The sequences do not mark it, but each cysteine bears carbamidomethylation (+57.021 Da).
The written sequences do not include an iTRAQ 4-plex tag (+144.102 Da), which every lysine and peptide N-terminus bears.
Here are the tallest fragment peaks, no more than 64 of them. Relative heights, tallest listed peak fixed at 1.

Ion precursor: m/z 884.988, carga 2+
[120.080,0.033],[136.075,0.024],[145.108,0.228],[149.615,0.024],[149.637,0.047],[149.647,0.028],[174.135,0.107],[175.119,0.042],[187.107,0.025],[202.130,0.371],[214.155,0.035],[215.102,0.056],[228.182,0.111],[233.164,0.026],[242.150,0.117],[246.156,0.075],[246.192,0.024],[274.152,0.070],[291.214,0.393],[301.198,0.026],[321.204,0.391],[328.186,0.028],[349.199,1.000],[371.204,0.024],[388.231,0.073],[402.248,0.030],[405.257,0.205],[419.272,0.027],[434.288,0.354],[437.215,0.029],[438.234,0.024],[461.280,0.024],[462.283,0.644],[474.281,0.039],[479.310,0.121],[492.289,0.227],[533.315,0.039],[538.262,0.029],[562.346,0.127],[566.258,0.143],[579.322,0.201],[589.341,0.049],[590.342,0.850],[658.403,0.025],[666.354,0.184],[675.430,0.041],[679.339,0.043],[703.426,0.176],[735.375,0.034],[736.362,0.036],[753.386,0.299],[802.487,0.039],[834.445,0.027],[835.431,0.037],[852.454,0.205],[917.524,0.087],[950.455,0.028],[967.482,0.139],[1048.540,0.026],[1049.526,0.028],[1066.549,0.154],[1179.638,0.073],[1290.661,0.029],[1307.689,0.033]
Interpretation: GFIQIVDVSSSSNK
Confidence in the match: 0.99
Other candidates: n/a
PTMs: only the fixed ones | Theoretical neutral mass: 1767.9610 Da | Share of listed intensity explained: 87% | Bonds covered: 13 of 13 | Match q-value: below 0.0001 | Source protein: Patched domain-containing protein 3 (Ptchd3, Q0EEE2) | Position in protein: 705-718 | Organism: Mus musculus | Observed mass: 1767.961 Da | Order taken from the database: none
Explained peaks:
imm. F: 120.080
cleaved tag: 145.108
a1: 174.135
int VS: 187.107
b1: 202.130
int IQ-CO: 214.155
int VD: 215.102
int IQ: 242.150
y1: 291.214
a2: 321.204
int IVD: 328.186
b2: 349.199
y2-NH3: 388.231
y2: 405.257
a3: 434.288
b3: 462.283
y3-H2O: 474.281
y3: 492.289
a4: 562.346
y4: 579.322
b4: 590.342
y5: 666.354
a5: 675.430
b5: 703.426
y6-H2O: 735.375
y6-NH3: 736.362
y6: 753.386
b6: 802.487
y7-H2O: 834.445
y7-NH3: 835.431
y7: 852.454
b7: 917.524
y8-NH3: 950.455
y8: 967.482
y9-H2O: 1048.540
y9-NH3: 1049.526
y9: 1066.549
y10: 1179.638
y11-NH3: 1290.661
y11: 1307.689

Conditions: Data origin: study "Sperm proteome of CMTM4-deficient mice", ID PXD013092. Sampled organism(s): Mus musculus. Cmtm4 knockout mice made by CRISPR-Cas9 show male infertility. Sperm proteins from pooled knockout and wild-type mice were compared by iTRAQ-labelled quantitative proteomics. Conditions of this sample: material: sperm; itraq mix: Cmtm4 knockout and wild type. Digestion: trypsin. Measured on Q Exactive.